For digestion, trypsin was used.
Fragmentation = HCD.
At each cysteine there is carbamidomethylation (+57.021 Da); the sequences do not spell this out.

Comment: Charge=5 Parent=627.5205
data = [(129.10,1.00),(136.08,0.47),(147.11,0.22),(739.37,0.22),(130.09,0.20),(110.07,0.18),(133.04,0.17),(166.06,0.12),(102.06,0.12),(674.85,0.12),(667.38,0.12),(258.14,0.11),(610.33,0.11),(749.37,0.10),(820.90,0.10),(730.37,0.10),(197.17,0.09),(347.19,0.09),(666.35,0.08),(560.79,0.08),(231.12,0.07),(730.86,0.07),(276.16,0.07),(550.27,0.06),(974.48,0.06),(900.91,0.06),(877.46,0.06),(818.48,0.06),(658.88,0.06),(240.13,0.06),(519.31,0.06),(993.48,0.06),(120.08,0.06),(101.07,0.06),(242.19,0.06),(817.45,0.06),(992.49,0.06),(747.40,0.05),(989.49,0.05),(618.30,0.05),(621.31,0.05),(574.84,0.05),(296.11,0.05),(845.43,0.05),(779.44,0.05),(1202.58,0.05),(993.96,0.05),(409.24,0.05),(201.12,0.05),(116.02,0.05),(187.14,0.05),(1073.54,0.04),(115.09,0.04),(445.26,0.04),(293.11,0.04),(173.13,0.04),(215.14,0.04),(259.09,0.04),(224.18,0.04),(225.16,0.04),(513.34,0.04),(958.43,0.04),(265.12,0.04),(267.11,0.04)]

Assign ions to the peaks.
| m/z | ion |
|---|---|
| 147.11 | y1 +K |
| 276.16 | y2 +E |
| 347.19 | y3 +A |
| 877.46 | y7 |
| 992.49 | y8 +D |
| 560.79 | y9++ +K |
| 610.33 | y10++ +V |
| 674.85 | y11++ +E |
| 739.37 | y12++ +E |
| 820.90 | y13++ +Y |
| 900.91 | y14++ +C |
| 242.19 | b2 +KL |
| 513.34 | b5 +TGI |
| 574.84 | b10++ |
| 667.38 | b12++ +AN |
| 445.26 | b12+++ |
| 747.40 | b13++ +C |
| 129.10 | y1-H2O |
| 130.09 | y1-NH3 |
| 258.14 | y2-H2O |
| 974.48 | y8-H2O |
| 730.37 | y12-H2O++ |
| 730.86 | y12-NH3++ |
| 224.18 | b2-H2O |
| 225.16 | b2-NH3 |
| 658.88 | b12-NH3++ |
| 187.14 | int(LT-CO) |
| 215.14 | int(LT) |
| 259.09 | int(EE) |
| 265.12 | int(YE-CO) |
| 267.11 | int(HE) |
| 293.11 | int(YE) |
| 101.07 | immonium Q |
| 102.06 | immonium E |
| 110.07 | immonium H |
| 133.04 | immonium C(cam) |
| 136.08 | immonium Y |

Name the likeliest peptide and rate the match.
{"KLTGIKHELQANCYEEVKDRCTLAEK": "99%"}

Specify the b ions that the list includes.
b2, b5, b10, b12 and b13.